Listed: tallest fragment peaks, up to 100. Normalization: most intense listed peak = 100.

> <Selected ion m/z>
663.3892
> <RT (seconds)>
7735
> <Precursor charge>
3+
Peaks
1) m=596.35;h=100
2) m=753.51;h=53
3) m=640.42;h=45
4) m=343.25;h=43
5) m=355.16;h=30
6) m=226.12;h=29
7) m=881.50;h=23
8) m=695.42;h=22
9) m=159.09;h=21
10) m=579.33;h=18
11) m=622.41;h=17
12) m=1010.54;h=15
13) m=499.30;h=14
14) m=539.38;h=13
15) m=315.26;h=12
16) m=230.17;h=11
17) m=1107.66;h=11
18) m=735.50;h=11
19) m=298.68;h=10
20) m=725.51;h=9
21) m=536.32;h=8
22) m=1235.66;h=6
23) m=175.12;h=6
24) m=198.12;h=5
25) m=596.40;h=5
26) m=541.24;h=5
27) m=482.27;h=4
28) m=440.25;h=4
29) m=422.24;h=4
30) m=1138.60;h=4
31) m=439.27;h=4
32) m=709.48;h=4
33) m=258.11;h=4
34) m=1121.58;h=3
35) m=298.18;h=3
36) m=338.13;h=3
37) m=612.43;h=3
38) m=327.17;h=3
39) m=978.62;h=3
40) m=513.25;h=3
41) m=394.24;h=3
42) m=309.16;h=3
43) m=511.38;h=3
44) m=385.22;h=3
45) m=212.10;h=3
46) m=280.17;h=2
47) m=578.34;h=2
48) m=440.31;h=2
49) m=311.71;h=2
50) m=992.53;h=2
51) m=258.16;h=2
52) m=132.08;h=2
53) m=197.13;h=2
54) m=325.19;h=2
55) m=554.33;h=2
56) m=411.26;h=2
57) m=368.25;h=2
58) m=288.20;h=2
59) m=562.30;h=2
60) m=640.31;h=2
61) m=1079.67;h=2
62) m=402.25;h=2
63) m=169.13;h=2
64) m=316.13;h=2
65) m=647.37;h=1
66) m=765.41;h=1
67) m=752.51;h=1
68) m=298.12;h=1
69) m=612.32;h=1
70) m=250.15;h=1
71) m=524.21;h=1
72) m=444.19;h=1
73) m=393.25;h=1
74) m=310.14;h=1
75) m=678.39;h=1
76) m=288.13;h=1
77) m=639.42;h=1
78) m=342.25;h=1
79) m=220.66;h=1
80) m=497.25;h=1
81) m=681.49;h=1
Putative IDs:
1. [TMT6plex]-IPVTLPQEWVPPNLR 99%
Formula: C91[13C]4H151N22[15N]O23
Monoisotopic mass: 1987.1458 Da
Error: -0.0 ppm
Explained intensity: 91%
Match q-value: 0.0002
From protein: Dynamin associated protein 160, isoform D (Dap160, M9ND00)
Protein's organism: Drosophila melanogaster
Precursor neutral mass: 1987.146 Da
Stretches of unproven order: none
Ions assigned:
ion	m/z
y5	596.35
b5	753.51
b4	640.42
b1	343.25
int. PQE	355.16
int. PQ	226.12
y7	881.50
y6	695.42
W immonium	159.09
y5-NH3	579.33
b4-H2O	622.41
y8	1010.54
y4	499.30
b3	539.38
a1	315.26
whole tag	230.17
b8	1107.66
b5-H2O	735.50
y5++	298.68
a5	725.51
y10	1235.66
y1	175.12
int. PQ-CO	198.12
int. PQEW	541.24
y4-NH3	482.27
int. TLPQ	440.25
int. PPNL	422.24
y9	1138.60
int. QE	258.11
y9-NH3	1121.58
int. PVT	298.18
a4	612.43
b7	978.62
int. PPN	309.16
a3	511.38
y3-NH3	385.22
int. PN	212.10
int. PVT-H2O	280.17
b2	440.31
y8-H2O	992.53
int. PV	197.13
int. PNL	325.19
int. PVTL	411.26
y2	288.20
int. PQEWV	640.31
a8	1079.67
y3	402.25
int. PV-CO	169.13
int. EW	316.13
int. EW-H2O	298.12
y4++	250.15
int. QEW	444.19
y6-NH3	678.39
int. EW-CO	288.13

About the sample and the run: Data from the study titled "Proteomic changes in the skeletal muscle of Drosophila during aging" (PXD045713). The specimen is from Drosophila melanogaster. The sample: run type: fraction series; strain: w1118; material: thorax (skeletal muscle), male; mixed conditions: age 1 week and 8 weeks; fraction: 12. enzyme=trypsin. Instrument and fragmentation method: Orbitrap Fusion, HCD.